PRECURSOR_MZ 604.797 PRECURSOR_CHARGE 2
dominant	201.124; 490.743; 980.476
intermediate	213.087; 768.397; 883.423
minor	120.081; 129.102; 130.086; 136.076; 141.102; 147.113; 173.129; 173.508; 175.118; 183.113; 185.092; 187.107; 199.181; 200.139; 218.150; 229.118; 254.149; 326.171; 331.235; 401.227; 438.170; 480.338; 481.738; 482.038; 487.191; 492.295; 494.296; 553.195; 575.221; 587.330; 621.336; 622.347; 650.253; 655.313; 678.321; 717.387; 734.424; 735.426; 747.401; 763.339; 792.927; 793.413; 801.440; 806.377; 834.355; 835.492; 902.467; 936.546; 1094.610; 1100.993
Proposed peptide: DIPDLC[Carboxymethyl]YLAK - secure, 99%
Modified residues: carboxymethylation on C6; Calculated mass: 1207.5795 Da; Share of listed intensity explained: 83%; Bond coverage: 8 of 9; Order taken from the database: D1-I2
Peak labels:
* 129.10 = y(1)-H2O
* 130.09 = y(1)-NH3
* 136.08 = imm Y
* 147.11 = y(1)
* 185.09 = int. PD-CO
* 200.14 = y(2)-H2O
* 201.12 = a(2)
* 213.09 = int. PD
* 218.15 = y(2)
* 229.12 = b(2)
* 326.17 = b(3)
* 331.24 = y(3)
* 438.17 = int. LC[Carboxymethyl]Y
* 481.74 = y(8)-H2O(2+)
* 490.74 = y(8)(2+)
* 494.30 = y(4)
* 553.20 = int. DLC[Carboxymethyl]Y
* 650.25 = int. PDLC[Carboxymethyl]Y
* 655.31 = y(5)
* 768.40 = y(6)
* 883.42 = y(7)
* 980.48 = y(8)

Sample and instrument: The sample was obtained from Sus scrofa. Experimental condition: material: vocal fold; treatment: decellularized. Digestion protease: trypsin. Instrument for these spectra: Orbitrap Fusion.